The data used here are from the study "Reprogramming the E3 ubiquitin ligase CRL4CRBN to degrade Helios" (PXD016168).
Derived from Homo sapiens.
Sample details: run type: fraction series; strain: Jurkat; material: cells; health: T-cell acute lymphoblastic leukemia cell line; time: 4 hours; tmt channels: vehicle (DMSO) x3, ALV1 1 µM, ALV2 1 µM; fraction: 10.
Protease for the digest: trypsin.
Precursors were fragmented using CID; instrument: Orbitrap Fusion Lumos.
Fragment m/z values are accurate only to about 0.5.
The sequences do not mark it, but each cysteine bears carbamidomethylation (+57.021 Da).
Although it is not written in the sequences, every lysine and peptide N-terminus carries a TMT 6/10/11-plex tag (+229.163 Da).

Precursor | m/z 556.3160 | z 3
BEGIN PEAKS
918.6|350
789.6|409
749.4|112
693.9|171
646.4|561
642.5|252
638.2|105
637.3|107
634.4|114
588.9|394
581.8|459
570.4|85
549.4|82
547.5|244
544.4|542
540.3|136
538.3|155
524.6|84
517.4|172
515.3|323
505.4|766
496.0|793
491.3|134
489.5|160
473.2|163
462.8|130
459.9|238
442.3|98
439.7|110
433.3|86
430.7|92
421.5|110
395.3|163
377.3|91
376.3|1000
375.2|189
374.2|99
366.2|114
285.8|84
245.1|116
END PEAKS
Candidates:
* VLSLFEDEEK: almost certain
PTMs: only the fixed ones
Calculated monoisotopic mass: 1665.9231 Da
Protein match: Cyclin-F (CCNF, P41002)
Neutral mass: 1665.926 Da
Order not fixed by the main ion series: V1-L2, S3-L4
Ion assignments:
376.3: y1
505.4: y2
634.4: y3
749.4: y4
439.7: y5(2+)
442.3: b2
642.5: b4
789.6: b5
395.3: b5(2+)
918.6: b6
459.9: b6(2+)
517.4: b7(2+)
581.8: b8(2+)
646.4: b9(2+)
637.3: b9-18(2+)
377.3: y1 iso1